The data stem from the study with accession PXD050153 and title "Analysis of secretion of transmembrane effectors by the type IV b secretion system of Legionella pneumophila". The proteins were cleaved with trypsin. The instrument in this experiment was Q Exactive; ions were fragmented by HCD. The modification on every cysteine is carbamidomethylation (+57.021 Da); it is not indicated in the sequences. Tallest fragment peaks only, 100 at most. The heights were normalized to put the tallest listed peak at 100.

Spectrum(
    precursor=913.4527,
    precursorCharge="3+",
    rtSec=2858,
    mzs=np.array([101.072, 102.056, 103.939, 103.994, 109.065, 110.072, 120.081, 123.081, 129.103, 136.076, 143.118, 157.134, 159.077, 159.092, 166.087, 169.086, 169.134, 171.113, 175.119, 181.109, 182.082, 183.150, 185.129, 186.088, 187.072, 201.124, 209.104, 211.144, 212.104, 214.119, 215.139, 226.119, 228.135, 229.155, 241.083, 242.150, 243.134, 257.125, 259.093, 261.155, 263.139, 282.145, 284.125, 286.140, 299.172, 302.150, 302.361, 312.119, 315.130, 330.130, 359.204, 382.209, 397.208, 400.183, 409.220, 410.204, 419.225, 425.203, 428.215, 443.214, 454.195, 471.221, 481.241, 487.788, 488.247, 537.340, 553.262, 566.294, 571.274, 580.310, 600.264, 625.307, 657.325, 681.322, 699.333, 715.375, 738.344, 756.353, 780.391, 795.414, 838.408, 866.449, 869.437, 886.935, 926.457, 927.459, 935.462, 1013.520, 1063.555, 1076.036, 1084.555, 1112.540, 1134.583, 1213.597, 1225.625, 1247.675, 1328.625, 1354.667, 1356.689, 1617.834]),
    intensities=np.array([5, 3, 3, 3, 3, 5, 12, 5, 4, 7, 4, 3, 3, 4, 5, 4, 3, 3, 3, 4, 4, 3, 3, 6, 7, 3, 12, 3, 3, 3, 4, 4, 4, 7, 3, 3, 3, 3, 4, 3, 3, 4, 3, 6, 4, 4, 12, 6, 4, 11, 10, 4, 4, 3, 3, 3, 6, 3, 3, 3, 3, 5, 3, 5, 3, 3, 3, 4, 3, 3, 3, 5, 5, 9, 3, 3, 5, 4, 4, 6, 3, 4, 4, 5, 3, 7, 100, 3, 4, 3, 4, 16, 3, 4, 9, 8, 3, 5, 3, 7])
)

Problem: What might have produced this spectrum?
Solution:
  EEALQQGIPPSLFDEAFAGIHEPSR, high

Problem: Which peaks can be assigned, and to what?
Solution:
101.072,imm Q
102.056,a1
110.072,imm H
120.081,imm F
143.118,int(GI-CO)
157.134,int(AL-CO)
171.113,int(GI)
175.119,y1
183.150,int(IP-CO)
185.129,int(AL)
186.088,int(QG)
201.124,int(SL)
211.144,int(IP)
241.083,b2-H2O
242.150,int(LQ)
257.125,int(QQ)
259.093,b2
282.145,int(PPS)
299.172,int(QGI)
312.119,b3-H2O
330.130,b3
359.204,y3
425.203,b4-H2O
443.214,b4
471.221,y4-NH3
488.247,y4
553.262,b5-H2O
571.274,b5
625.307,y5
657.325,int(PPSLFD)
681.322,b6-H2O
699.333,b6
738.344,y13++
756.353,b7
795.414,y7
838.408,y15++
866.449,y8
869.437,b8
886.935,y16++
926.457,y17-H2O++
935.462,y17++
1013.520,y9
1076.036,y20-NH3++
1084.555,y10
1213.597,y11
1328.625,y12

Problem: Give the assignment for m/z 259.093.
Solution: m/z: 259.093 | Ion: b2 | Description: the first 2 residues (EE), charge 1+

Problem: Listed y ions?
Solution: y1, y3, y4, y5, y7, y8, y9, y10, y11, y12, y13, y15, y16 and y17.

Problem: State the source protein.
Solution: Lytic murein transglycosylase (JBK99_16355, A0AAN5TCH5), residues 38 to 62 (other genes whose proteins hold it: 4).